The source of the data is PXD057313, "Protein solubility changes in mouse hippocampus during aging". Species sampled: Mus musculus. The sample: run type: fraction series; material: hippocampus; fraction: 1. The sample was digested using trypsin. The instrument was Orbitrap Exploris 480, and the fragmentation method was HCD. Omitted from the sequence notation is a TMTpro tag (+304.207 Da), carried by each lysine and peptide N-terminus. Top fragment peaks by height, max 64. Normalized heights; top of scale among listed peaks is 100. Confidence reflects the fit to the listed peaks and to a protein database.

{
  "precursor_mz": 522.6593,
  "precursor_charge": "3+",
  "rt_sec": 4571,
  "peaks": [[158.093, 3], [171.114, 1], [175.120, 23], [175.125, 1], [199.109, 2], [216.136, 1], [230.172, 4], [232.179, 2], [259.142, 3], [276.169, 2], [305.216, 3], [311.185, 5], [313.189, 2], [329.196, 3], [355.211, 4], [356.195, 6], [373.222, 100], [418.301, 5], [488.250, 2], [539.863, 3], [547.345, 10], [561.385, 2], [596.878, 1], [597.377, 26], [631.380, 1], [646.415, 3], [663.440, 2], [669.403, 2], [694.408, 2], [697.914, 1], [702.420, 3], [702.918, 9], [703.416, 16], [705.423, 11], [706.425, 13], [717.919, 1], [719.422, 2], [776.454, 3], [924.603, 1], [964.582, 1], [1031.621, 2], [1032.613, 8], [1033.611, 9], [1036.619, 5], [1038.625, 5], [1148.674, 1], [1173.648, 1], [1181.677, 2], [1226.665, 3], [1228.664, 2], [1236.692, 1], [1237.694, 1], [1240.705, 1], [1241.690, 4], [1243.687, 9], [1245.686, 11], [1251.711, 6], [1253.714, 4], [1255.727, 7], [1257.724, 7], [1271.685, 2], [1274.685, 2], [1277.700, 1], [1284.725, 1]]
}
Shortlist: {"LEVKDPTR": "99%"}
Modifications: only the fixed ones
Formula: C57[13C]14H122N14[15N]4O20
Calculated monoisotopic mass: 1564.9434 Da
Intensity explained: 52%
Bond coverage: 7 of 7
Measured neutral mass: 1564.956 Da
Peak assignments:
m/z 158.093: y1-NH3
m/z 171.114: int(PT-CO)
m/z 175.120: y1
m/z 199.109: int(PT)
m/z 259.142: y2-NH3
m/z 276.169: y2
m/z 305.216: cleaved tag
m/z 355.211: y3-H2O
m/z 356.195: y3-NH3
m/z 373.222: y3
m/z 418.301: b1
m/z 488.250: y4
m/z 539.863: b4²⁺
m/z 547.345: b2
m/z 597.377: b5²⁺
m/z 646.415: b3
m/z 776.454: int(EVKD)
m/z 1148.674: y7